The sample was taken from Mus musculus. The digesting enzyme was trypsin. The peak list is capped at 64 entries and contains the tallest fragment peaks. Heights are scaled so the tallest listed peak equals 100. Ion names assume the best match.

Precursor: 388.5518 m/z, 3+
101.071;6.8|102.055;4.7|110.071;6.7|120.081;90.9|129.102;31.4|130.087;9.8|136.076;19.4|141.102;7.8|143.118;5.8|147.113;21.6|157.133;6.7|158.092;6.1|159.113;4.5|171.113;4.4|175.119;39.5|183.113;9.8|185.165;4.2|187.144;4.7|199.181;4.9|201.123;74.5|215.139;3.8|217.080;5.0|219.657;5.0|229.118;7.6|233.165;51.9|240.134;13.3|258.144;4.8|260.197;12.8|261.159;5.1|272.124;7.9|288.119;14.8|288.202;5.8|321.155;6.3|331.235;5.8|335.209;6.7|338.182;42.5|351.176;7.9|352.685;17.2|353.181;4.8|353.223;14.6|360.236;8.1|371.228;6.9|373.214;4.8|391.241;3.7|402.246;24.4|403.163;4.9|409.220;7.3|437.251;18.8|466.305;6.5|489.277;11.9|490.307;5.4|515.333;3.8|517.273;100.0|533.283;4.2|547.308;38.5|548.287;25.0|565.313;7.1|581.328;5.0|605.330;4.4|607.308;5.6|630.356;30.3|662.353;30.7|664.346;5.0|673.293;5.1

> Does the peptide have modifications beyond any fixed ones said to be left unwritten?
Modifications to report: none.

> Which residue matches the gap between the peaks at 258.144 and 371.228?
For a gap of 113.084, the match is leucine or isoleucine (L/I), with residue mass 113.084.

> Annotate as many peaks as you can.
mz,ion
175.119,y1 +R
338.182,y2 +Y
437.251,y3 +V
565.313,y4 +Q
258.144,b2 +EK
371.228,b3 +I
158.092,y1-NH3
321.155,y2-NH3
548.287,y4-NH3
240.134,b2-H2O
466.305,b4-H2O
581.328,b5-H2O
102.055,a1
101.071,immonium Q
136.076,immonium Y

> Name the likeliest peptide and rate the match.
1. EKIIDQVYR (prob. 0.99)

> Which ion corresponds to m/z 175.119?
mz=175.119; ion=y1; description=the last residue (R), charge 1+

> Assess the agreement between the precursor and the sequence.
By calculation the m/z is 388.5522, which means an error of -0.9 ppm.